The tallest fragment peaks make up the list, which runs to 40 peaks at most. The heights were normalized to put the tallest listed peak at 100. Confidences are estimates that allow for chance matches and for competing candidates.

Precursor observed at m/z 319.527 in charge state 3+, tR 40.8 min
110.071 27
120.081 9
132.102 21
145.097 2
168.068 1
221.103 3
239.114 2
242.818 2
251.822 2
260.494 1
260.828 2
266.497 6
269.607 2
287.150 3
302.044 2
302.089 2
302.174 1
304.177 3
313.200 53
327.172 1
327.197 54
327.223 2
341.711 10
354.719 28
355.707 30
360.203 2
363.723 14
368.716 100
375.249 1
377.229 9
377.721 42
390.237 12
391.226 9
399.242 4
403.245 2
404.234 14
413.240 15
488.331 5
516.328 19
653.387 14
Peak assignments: y1 at 132.102, b2 at 304.177, b3 at 403.245, b4 at 516.328, b5 at 653.387, b5^2 at 327.197, b6^2 at 377.721, b7^2 at 413.240, b2-17 at 287.150, b6-18^2 at 368.716, b7-18^2 at 404.234, a3 at 375.249, a4 at 488.331, int HT-18 at 221.103, int HT at 239.114, immonium H at 110.071, immonium F at 120.081
Peptide: FRVLHTAL
Reliability: very strong, 98%
Mods: none
Matched intensity: 63%
Backbone bonds with an ion: 6 of 7
Protein: Ubiquitin-like protein 7 (UBL7, Q96S82)
Organism: Homo sapiens
Neutral mass: 955.559 Da
Order not fixed by the main ion series: F1-R2

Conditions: The sample is from Homo sapiens. The sample: strain: LP-1; material: cell line MHC class I immunopeptides; extract: 50% acetonitrile C18 elution. There was no protease digestion in this experiment. Run on Q Exactive, fragmented with HCD.